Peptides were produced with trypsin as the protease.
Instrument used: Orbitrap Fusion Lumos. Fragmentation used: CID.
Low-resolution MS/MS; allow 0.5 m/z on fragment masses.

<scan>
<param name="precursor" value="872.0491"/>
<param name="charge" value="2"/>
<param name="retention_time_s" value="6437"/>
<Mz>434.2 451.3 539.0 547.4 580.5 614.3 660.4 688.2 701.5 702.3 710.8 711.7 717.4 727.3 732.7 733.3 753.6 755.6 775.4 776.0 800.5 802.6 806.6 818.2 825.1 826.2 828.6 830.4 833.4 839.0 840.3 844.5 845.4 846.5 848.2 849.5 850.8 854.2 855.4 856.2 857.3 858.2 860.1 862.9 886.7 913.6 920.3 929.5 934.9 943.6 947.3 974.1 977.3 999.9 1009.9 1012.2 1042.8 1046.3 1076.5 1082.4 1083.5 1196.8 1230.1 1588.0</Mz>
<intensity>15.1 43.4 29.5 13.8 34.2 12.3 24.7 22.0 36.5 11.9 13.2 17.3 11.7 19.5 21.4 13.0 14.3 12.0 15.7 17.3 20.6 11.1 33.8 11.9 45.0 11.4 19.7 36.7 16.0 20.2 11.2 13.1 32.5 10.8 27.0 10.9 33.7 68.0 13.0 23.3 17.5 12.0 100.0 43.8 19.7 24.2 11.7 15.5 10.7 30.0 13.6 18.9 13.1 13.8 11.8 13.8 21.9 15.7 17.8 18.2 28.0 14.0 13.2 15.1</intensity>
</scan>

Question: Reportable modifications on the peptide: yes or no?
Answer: Yes. On the peptide: a TMTpro tag on the N-terminus and a TMTpro tag on K10.

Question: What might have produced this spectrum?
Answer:
1. [+304.2071]-EILGIIVSYK[+304.2071] | 0.85
2. [+304.2071]-ELLGILVSYK[+304.2071] | 0.10

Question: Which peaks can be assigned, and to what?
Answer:
b1	434.2
y1	451.3
b2	547.4
y2	614.3
b3	660.4
y3	701.5
y3 13C	702.3
b4	717.4
y4	800.5
b5	830.4
precursor-H2O++	862.9
y5	913.6
b6	943.6
b7	1042.8
y7	1083.5
y8	1196.8

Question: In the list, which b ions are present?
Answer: b1, b2, b3, b4, b5, b6 and b7.